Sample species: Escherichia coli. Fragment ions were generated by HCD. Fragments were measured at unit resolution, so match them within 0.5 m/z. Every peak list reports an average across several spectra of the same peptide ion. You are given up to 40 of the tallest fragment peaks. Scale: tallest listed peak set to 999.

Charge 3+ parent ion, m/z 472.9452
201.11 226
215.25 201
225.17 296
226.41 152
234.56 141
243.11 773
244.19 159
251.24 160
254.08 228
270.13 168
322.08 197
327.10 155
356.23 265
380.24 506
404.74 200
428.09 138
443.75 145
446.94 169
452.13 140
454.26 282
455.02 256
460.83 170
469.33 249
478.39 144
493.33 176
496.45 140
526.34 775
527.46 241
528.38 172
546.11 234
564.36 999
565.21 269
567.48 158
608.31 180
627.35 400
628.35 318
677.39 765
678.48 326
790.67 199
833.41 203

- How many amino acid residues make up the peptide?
  Residues: 13.

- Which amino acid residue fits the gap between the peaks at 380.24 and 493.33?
  The gap amounts to 113.09; the matching residue is leucine or isoleucine (L/I) at residue mass 113.08.

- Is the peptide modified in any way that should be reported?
  No, nothing to report.

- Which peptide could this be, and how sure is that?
  EIHIALLTGLLSH 99%

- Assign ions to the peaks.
  a2+ = 215.25 | b2-H2O+ or y2-H2O+ = 225.17 | y2+ = 243.11 | y3+ = 356.23 | b3+ = 380.24 | y4+ = 469.33 | b4+ = 493.33 | y5+ = 526.34 | y5+ isotope = 527.46 | b5+ = 564.36 | b5+ isotope = 565.21 | y6+ = 627.35 | b6+ = 677.39 | b6+ isotope = 678.48 | b7+ = 790.67

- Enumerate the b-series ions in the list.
  b3, b4, b5, b6 and b7.

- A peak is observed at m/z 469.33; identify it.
  Peak at m/z 469.33, assigned y4+: the last 4 residues (LLSH), charge 1+.

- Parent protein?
  ATP-dependent RNA helicase HrpA (hrpA, P43329), residues 621 to 633.